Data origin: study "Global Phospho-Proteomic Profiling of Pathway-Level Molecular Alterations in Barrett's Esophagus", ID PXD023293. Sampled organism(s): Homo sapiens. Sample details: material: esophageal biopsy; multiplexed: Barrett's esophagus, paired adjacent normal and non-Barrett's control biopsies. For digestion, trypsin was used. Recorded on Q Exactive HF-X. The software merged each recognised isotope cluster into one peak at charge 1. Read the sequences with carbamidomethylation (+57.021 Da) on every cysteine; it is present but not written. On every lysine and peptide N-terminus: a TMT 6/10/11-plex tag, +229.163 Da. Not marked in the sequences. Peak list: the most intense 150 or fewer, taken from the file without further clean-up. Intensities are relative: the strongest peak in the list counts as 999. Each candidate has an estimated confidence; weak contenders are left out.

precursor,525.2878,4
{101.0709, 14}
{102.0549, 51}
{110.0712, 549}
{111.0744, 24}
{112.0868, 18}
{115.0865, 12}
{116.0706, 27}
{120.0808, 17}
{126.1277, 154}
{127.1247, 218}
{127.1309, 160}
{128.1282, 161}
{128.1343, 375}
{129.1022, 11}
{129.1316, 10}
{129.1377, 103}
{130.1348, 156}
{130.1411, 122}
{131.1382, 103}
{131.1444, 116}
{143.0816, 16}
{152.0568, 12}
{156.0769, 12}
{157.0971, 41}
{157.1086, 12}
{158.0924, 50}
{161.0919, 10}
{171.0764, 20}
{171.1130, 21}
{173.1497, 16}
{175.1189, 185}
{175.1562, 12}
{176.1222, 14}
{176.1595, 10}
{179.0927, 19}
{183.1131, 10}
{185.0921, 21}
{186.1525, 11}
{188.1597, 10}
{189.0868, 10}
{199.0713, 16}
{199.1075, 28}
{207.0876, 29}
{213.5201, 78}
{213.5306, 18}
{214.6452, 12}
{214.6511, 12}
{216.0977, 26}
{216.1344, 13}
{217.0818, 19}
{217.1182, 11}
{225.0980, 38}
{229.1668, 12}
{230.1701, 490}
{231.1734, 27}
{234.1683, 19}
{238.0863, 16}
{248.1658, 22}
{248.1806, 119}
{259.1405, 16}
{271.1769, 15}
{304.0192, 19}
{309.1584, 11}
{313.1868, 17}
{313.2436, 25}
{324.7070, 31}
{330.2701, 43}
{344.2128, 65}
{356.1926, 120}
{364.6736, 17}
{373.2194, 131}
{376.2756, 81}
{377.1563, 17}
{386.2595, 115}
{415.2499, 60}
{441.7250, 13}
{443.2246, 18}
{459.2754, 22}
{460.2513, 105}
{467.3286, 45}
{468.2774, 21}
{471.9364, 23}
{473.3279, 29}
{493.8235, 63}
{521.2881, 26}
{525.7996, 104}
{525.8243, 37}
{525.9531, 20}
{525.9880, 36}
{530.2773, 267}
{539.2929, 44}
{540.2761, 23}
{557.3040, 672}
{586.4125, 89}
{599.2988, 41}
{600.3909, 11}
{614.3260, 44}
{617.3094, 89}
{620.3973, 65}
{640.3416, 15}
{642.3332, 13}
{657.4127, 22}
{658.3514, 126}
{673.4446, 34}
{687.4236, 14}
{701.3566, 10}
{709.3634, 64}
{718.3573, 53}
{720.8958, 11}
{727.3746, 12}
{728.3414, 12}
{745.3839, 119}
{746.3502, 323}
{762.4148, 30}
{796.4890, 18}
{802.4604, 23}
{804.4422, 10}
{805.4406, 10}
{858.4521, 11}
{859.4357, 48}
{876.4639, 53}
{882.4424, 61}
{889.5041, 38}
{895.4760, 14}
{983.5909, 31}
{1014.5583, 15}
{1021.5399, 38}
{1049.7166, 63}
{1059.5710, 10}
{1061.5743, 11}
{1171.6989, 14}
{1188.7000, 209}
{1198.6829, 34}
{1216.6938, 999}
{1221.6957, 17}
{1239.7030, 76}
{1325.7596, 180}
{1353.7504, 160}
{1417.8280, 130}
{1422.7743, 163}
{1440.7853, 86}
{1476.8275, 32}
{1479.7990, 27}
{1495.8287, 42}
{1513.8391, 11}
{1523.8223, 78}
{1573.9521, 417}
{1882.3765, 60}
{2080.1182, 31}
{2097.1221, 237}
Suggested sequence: NADSEIKHSTPSPTR
Reliability: 99%
Calculated mass: 2097.1220 Da; Mass error: +0.0 ppm; Share of listed intensity explained: 72%; Source protein: E3 SUMO-protein ligase RanBP2 (RANBP2, P49792); Protein positions: 770-784; Order not shown by the fragments: P13-T14
Ion assignments: 102.0549 is imm(E), 110.0712 is imm(H), 111.0744 is imm(H) M+1, 112.0868 is imm(R-NH3), 126.1277 is reporter ion, 127.1247 is reporter ion, 127.1309 is reporter ion, 128.1282 is reporter ion, 128.1343 is reporter ion, 129.1316 is reporter ion, 129.1377 is reporter ion, 130.1348 is reporter ion, 130.1411 is reporter ion, 131.1382 is reporter ion, 131.1444 is reporter ion, 157.0971 is PS-CO internal, 157.1086 is y1-H2O, 158.0924 is y1-NH3, 161.0919 is ST-CO internal, 171.0764 is ST-H2O internal, 171.1130 is TP-CO internal, 175.1189 is y1, 176.1222 is y1 M+1, 185.0921 is PS internal, 189.0868 is ST internal, 199.0713 is SE-H2O internal, 199.1075 is TP internal, 207.0876 is HS-H2O internal, 217.0818 is SE internal, 225.0980 is HS internal, 230.1701 is cleaved tag, 231.1734 is cleaved tag M+1, 259.1405 is y2-NH3, 344.2128 is b1, 356.1926 is y3-NH3, 373.2194 is y3, 415.2499 is b2, 441.7250 is y8++, 443.2246 is y4-NH3, 460.2513 is y4, 530.2773 is b3, 539.2929 is y5-H2O, 540.2761 is y5-NH3, 557.3040 is y5, 599.2988 is b4-H2O, 600.3909 is EIK internal, 617.3094 is b4, 640.3416 is y6-H2O, 658.3514 is y6, 687.4236 is SEIK internal, 718.3573 is a5, 720.8958 is b9++, 727.3746 is y7-H2O, 728.3414 is b5-H2O, 745.3839 is y7, 746.3502 is b5, 762.4148 is b10-H2O++, 859.4357 is b6, 882.4424 is y8, 1188.7000 is a7, 1198.6829 is b7-H2O, 1216.6938 is b7, 1221.6957 is y9-H2O, 1239.7030 is y9, 1325.7596 is a8, 1353.7504 is b8, 1422.7743 is b9-H2O, 1440.7853 is b9, 1523.8223 is b10-H2O